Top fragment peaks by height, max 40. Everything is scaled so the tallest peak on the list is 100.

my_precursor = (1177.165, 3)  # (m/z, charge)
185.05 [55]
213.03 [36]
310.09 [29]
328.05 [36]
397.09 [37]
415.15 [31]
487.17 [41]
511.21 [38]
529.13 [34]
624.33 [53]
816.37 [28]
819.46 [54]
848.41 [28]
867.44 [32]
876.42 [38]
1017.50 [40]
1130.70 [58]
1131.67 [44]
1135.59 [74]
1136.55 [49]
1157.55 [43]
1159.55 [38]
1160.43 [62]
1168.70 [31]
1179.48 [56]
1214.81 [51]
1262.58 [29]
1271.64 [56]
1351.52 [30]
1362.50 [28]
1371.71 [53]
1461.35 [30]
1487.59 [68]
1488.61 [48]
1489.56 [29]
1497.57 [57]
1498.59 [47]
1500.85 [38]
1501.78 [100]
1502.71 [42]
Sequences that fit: unknown

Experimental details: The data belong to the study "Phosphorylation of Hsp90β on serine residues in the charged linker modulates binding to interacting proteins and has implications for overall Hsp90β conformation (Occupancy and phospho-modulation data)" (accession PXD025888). Sample species: Homo sapiens. The instrument was Orbitrap Fusion. Fragments were measured at unit resolution, so match them within 0.5 m/z.